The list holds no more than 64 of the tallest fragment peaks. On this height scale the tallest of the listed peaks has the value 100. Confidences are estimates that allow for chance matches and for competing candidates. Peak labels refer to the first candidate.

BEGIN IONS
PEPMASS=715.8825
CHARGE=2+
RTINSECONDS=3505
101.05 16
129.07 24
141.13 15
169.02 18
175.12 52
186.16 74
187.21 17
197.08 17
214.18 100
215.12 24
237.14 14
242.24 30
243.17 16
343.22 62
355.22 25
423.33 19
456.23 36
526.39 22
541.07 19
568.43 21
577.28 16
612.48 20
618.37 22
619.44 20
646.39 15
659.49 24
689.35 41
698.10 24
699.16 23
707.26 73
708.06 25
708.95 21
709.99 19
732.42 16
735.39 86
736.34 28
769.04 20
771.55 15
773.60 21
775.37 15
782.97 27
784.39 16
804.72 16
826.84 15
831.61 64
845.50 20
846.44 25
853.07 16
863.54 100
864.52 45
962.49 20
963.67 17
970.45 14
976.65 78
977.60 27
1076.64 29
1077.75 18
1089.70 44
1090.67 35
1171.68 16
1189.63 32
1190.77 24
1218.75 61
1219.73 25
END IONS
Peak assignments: {"175.12": "y1", "526.39": "y4", "689.35": "y5", "962.49": "y7", "1076.64": "y8", "1189.63": "y9", "242.24": "b2", "355.22": "b3", "101.05": "a1", "214.18": "a2", "707.26": "precursor-H2O++", "1077.75": "y8 isotope", "1190.77": "y9 isotope"}
Interpretation: QLLNC[Carbamidomethyl]LYTLHR (prob. 0.99)
Molecular formula: C63H103N19O17S
Calculated monoisotopic mass: 1429.7500 Da
Error: +0.3 ppm
Cleavages seen: 6 of 10
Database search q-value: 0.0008
From protein: Alpha-1,4 glucan phosphorylase (TGME49_310670, S8EYF4)
Species: Toxoplasma gondii
Observed mass: 1429.750 Da

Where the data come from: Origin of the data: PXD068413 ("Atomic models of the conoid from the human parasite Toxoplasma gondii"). Sample species: Toxoplasma gondii. Proteolysis: trypsin. Tandem mass spectra were obtained on Orbitrap Eclipse. Fragment m/z values are accurate only to about 0.5.